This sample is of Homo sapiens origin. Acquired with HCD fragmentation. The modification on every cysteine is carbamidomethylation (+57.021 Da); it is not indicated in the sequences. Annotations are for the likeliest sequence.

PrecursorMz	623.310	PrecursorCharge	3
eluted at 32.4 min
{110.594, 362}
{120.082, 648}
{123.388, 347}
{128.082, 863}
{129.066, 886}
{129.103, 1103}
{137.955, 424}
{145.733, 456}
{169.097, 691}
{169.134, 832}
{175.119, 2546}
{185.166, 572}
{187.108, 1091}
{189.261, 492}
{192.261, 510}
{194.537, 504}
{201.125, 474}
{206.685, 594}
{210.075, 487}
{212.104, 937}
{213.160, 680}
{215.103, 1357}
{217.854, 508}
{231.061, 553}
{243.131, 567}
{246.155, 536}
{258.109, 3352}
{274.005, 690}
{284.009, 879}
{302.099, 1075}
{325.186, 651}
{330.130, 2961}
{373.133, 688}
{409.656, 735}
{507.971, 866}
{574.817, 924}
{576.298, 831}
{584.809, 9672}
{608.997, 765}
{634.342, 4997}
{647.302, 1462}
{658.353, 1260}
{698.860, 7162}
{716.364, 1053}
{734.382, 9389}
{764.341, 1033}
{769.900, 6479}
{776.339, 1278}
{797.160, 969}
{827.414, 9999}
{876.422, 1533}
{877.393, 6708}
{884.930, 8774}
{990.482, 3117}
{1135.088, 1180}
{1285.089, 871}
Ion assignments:
- y1+ +R, 175.119
- y5+, 658.353
- y9++, 584.809
- y10++ +V, 634.342
- y11++ +E, 698.860
- y12++ +A, 734.382
- y13++ +A, 769.900
- y14++ +D, 827.414
- y15++ +D, 884.930
- b2+ +VD, 215.103
- b3+ +D, 330.130
- y9-NH3++, 576.298
- y15-NH3++, 876.422
- a2+, 187.108
- int. DD, 231.061
- int. DAA, 258.109
- int. DDA, 302.099
- int. VPQ, 325.186
- int. DDAA, 373.133
Plausible peptides:
1. VDDAAEVPQREPEKER (high)
Mods: none; Elemental formula: C77H126N24O30; Theoretical neutral mass: 1866.9072 Da; Intensity explained: 67%; From protein: Protein OS-9 (OS9, Q13438); Location: 389-404; Organism: Homo sapiens; Precursor neutral mass: 1866.908 Da; Order not fixed by the main ion series: P8-E11, P12-E15